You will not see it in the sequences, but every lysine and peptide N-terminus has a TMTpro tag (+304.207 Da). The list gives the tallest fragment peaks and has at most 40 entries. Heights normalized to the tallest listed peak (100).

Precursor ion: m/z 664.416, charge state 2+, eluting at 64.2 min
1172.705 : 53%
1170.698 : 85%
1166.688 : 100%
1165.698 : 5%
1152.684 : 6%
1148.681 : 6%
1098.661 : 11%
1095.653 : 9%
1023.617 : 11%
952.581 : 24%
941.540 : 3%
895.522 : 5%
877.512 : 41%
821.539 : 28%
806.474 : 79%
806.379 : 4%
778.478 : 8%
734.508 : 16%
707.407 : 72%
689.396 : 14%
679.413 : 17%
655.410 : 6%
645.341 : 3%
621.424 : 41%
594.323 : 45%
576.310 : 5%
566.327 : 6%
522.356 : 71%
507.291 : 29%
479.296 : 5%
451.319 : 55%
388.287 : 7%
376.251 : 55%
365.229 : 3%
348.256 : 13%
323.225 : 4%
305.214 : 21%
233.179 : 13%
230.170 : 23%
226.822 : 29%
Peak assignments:
451.319: y1+
522.356: y2+
621.424: y3+
734.508: y4+
821.539: y5+
952.581: y6+
376.251: b1+
507.291: b2+
594.323: b3+
707.407: b4+
806.474: b5+
877.512: b6+
576.310: b3-H2O+
689.396: b4-H2O+
348.256: a1+
479.296: a2+
566.327: a3+
679.413: a4+
778.478: a5+
655.410: parent-H2O++
305.214: whole tag
Sequences that fit: {"AMSLVAK": 0.99}
Theoretical neutral mass: 1326.8190 Da; Explained intensity: 63%; Bond coverage: 6 of 6; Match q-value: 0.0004; Organism: Bdellovibrio bacteriovorus; Neutral mass: 1326.817 Da; Residues whose order the peaks leave open: none

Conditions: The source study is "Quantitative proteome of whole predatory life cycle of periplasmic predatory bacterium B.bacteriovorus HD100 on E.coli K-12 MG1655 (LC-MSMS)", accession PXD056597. Sampled organism(s): Bdellovibrio bacteriovorus HD100. The sample: strain: HD100 and K-12 MG1655; material: cell pellet; genotype: wild type; medium: Ca/HEPES buffer. Proteolytic enzyme: trypsin. Mass spectrometer used: Orbitrap Fusion Lumos.